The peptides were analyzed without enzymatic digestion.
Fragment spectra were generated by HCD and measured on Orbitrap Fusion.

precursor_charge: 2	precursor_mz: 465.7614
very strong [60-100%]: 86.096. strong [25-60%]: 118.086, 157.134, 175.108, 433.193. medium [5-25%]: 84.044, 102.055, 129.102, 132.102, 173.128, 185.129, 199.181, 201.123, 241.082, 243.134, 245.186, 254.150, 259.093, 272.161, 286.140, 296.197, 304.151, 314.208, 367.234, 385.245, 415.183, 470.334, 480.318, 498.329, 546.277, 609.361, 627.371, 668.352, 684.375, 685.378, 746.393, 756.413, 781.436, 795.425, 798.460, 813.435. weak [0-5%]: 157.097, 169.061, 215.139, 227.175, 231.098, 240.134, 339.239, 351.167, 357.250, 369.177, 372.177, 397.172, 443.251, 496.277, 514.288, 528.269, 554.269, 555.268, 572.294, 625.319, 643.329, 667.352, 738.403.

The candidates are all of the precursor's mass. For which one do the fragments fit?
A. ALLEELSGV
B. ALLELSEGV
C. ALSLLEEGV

C fits best.

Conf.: 99%
Fragment annotation: 118.086 y1 | 175.108 y2 | 304.151 y3 | 433.193 y4 | 546.277 y5 | 746.393 y7 | 185.129 b2 | 272.161 b3 | 385.245 b4 | 498.329 b5 | 627.371 b6 | 756.413 b7 | 813.435 b8 | 157.097 y2-18 | 286.140 y3-18 | 415.183 y4-18 | 528.269 y5-18 | 254.150 b3-18 | 367.234 b4-18 | 480.318 b5-18 | 609.361 b6-18 | 738.403 b7-18 | 795.425 b8-18 | 157.134 a2 | 357.250 a4 | 470.334 a5 | 173.128 internal-LS-28 | 199.181 internal-LL-28 | 201.123 internal-LS | 215.139 internal-LE-28 | 227.175 internal-LL | 231.098 internal-EE-28 | 241.082 internal-EE-18 | 243.134 internal-LE | 259.093 internal-EE | 296.197 internal-LSL-18 | 314.208 internal-LSL | 372.177 internal-LEE | 443.251 internal-SLLE | 84.044 E-18 immonium | 86.096 L/I immonium | 102.055 E immonium